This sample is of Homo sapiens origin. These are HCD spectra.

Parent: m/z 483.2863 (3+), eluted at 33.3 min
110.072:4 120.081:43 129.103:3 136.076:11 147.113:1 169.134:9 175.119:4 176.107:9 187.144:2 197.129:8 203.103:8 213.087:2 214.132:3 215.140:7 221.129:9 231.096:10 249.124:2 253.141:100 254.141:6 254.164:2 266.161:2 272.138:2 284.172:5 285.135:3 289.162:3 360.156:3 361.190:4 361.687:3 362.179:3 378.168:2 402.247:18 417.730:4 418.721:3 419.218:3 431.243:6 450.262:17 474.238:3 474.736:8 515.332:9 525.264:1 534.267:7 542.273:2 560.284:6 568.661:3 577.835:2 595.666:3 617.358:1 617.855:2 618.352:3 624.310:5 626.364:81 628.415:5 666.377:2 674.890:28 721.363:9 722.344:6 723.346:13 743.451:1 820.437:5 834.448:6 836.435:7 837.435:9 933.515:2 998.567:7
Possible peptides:
1) VPPRPSADLILNR: 0.99
Precursor error: +4.4 ppm | Explained intensity: 38% | Backbone bonds with an ion: 10 of 12 | Residues whose order the peaks leave open: P5-A7
Peaks accounted for:
a2+	169.134
y1+	175.119
b2+	197.129
y2-NH3+	272.138
y2+	289.162
y3+	402.247
y12+++	450.262
y4+	515.332
y10++	577.835
y11-H2O++	617.358
y11-NH3++	617.855
internal PRPSAD	624.310
y11++	626.364
y5+	628.415
y12-NH3++	666.377
y12++	674.890
y6+	743.451
b8+	820.437
b9+	933.515
y9+	998.567